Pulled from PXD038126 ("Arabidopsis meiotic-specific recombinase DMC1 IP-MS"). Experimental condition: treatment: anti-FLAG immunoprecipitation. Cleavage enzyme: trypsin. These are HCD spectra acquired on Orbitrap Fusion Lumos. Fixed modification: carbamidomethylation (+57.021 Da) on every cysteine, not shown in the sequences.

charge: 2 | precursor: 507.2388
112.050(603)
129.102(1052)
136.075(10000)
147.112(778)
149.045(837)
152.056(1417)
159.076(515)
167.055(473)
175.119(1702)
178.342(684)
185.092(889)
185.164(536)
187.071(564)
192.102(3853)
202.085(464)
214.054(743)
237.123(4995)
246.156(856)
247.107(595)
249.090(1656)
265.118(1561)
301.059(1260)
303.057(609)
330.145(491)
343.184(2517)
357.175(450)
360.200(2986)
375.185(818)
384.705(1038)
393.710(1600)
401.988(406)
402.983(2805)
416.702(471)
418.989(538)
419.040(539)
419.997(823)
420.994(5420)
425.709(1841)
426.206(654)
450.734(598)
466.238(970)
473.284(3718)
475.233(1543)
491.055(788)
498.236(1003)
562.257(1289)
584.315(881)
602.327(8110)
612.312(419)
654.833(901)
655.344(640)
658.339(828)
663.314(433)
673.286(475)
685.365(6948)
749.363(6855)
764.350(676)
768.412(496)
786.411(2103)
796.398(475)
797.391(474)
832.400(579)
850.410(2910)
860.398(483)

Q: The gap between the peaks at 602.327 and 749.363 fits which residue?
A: Spacing 147.036 -> methionine (M) with oxidation, residue mass 147.035.

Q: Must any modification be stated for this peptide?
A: Yes - oxidation on M3.

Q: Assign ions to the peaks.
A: 175.119 y1 +R, 246.156 y2 +A, 360.200 y3 +N, 473.284 y4 +I, 602.327 y5 +E, 749.363 y6 +M[Oxidation], 375.185 y6^2+, 850.410 y7 +T, 425.709 y7^2+, 265.118 b2 +YT, 584.315 y5-18, 685.365 y6-64, 343.184 y6-64^2+, 786.411 y7-64, 832.400 y7-18, 393.710 y7-64^2+, 416.702 y7-18^2+, 247.107 b2-18, 237.123 a2, 498.236 parent-18^2+, 249.090 int(TM[Oxidation]), 357.175 int(EIN), 136.075 immonium Y

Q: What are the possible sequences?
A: YTM[Oxidation]EINAR, 99%